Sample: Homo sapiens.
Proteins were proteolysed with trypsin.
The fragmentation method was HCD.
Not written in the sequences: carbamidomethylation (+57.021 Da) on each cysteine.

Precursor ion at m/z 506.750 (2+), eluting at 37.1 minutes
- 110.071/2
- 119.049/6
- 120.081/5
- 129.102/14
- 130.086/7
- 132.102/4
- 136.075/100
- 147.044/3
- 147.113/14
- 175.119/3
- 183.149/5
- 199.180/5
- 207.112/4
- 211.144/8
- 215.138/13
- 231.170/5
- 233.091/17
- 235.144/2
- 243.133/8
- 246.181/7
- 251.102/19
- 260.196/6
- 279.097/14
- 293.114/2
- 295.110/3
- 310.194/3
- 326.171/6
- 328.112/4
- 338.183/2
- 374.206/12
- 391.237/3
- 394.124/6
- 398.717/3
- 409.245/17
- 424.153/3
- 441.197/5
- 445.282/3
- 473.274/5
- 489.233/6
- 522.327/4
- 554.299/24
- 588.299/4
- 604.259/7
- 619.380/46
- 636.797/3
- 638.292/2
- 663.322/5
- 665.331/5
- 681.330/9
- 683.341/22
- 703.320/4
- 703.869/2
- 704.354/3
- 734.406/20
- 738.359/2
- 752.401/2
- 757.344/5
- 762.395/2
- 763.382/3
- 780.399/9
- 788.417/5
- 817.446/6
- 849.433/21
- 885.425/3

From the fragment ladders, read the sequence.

The precursor ion at m/z 506.750 carries charge 2+, so its neutral mass is 1011.485 Da.

Take water plus a proton (19.018) as the start and read the y series from the C-terminus:
y1 147.113: +128.095 = K
y2 246.181: +99.068 = V
y3 409.245: +163.064 = Y
y4 522.327: +113.082 = L/I
y5 619.380: +97.053 = P
y6 734.406: +115.026 = D
y7 849.433: +115.027 = a mass that would fit D
From the last y ion to the intact peptide (MH+): 163.06 = Y

Here is the b series, read from the N-terminus and starting from a proton (1.007):
b2 279.097: +278.090 = a gap consistent with D + Y, or F + M, or M + M(+15.99)
b3 394.124: +115.027 = D
b5 604.259: +210.135 = a gap consistent with L/I + P
Last b ion to MH+ minus water: 390.22 = a gap of unknown composition

The steps fix Y[115.027 Da]DPLYVK, where a mass stands for residues that they leave open. L = Leu or Ile.

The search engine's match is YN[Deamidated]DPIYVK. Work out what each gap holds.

115.027: N[Deamidated], 115.027 by calculation
Peptide mass: 1011.491 Da (calculated).

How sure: high
What each peak is: immonium Y = 136.08, y5 = 619.38, y7 = 849.43, y6 = 734.41, a2 = 251.10, y3 = 409.25, b2 = 279.10, y1 = 147.11, y1-H2O = 129.10, internal PIY = 374.21, internal PI = 211.14, y1-NH3 = 130.09, b5 = 604.26, y2 = 246.18, internal DPI = 326.17, b3 = 394.12, internal DPIY = 489.23, internal PI-CO = 183.15, internal PIYV = 473.27, internal N[Deamidated]DPI = 441.20, y4 = 522.33, internal N[Deamidated]DP = 328.11, y5^2 = 310.19